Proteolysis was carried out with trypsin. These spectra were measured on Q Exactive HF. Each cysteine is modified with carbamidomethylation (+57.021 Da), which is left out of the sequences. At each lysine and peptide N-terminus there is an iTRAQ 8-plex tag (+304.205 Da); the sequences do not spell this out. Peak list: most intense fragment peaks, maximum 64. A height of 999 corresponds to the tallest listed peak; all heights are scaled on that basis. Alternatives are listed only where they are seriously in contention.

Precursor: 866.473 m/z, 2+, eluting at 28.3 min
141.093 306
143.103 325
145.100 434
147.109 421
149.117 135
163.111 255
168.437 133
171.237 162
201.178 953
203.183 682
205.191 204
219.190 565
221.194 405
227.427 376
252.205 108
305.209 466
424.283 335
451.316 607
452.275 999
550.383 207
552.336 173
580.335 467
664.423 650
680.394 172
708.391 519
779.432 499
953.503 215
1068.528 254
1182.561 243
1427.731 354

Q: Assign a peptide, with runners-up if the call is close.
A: FQQASSDNVK (confidence 99%)

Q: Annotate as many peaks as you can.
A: 305.209 tag ion | 424.283 a1 | 451.316 y1 | 452.275 b1 | 550.383 y2 | 552.336 a2 | 580.335 b2 | 664.423 y3 | 680.394 a3 | 708.391 b3 | 779.432 b4 | 953.503 b6 | 1068.528 b7 | 1182.561 b8

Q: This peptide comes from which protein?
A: Collagen alpha-3(VI) chain (A0A8C2RV80), residues 1932 to 1941 (other genes whose proteins hold it: 9).